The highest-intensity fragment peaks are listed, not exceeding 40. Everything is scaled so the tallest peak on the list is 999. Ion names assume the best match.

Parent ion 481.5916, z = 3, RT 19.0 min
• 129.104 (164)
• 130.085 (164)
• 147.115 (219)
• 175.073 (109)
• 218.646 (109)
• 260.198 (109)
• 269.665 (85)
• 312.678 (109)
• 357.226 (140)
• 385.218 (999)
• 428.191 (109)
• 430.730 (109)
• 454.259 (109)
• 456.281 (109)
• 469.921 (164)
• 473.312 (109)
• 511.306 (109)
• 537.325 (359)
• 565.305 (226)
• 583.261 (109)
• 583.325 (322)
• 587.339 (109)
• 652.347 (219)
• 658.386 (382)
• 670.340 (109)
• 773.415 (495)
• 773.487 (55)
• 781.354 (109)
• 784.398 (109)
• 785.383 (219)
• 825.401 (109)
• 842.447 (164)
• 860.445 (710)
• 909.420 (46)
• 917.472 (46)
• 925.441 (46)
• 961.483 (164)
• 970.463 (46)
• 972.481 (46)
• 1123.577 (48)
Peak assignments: y1+ +K (147.115); y2+ +L (260.198); y4+ +NV (473.312); y6+ +AN (658.386); y7+ +D (773.415); y8+ +S (860.445); y8++ (430.730); y9+ +T (961.483); b3+ +RVE (385.218); b5+ +PT (583.325); b6+ +S (670.340); b7+ +D (785.383); b9+ +AN (970.463); y1-H2O+ (129.104); y1-NH3+ (130.085); y4-NH3+ (456.281); y8-H2O+ (842.447); b5-H2O+ (565.305); b6-H2O+ (652.347); a3+ (357.226)
Best hit: RVEPTSDANNVLK, 99%
Calculated mass: 1441.7525 Da
Precursor error: +0.3 ppm
Share of listed intensity explained: 71%
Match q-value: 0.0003

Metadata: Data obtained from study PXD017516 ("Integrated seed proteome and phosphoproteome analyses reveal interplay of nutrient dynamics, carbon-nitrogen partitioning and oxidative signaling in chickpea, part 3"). The sample derives from Cicer arietinum. Proteins were digested with trypsin. These spectra were measured on TripleTOF 6600.